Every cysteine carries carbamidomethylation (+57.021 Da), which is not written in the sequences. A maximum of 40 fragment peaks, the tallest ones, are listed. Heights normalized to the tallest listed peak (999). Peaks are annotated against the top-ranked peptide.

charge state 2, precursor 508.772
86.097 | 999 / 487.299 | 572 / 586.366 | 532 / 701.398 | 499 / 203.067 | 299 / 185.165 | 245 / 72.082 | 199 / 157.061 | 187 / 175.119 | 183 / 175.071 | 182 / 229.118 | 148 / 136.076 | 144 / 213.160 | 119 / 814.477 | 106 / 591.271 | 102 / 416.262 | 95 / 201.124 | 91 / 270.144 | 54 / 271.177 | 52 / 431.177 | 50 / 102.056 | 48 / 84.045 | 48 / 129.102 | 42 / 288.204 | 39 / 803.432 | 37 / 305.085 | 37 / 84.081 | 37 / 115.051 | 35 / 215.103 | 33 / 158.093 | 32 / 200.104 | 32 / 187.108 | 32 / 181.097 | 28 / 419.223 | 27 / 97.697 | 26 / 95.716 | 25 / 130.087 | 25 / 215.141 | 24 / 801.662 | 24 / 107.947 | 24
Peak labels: y1 +R (175.12) | y2 +I (288.20) | y3 +Q (416.26) | y4 +A (487.30) | y5 +V (586.37) | y6 +D (701.40) | y7 +L (814.48) | b2 +SD (203.07) | b4 +LD (431.18) | y1-NH3 (158.09) | y2-NH3 (271.18) | a2 (175.07) | int DV-CO (187.11) | int AQ (200.10) | int DL-CO (201.12) | int DV (215.10) | int DL (229.12) | imm(V) (72.08) | imm(Q-NH3) (84.05) | imm(L/I) (86.10)
Candidates, best first:
1. SDLDVAQIR (confidence 99%)
Mods: none
Formula: C42H73N13O16
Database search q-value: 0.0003
Protein: Probable 26S proteasome regulatory subunit p27 (SMACR_04845, A0A8S8ZVB1)
Organism: Sordaria macrospora
Residues whose order the peaks leave open: S1-D2

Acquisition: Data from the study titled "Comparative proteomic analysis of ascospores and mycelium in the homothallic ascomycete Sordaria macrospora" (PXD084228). The sample was obtained from Sordaria macrospora. Conditions of this sample: genotype: wild type; medium: SWG medium. Digestion enzyme: trypsin. Fragment spectra were generated by HCD and measured on Q Exactive HF.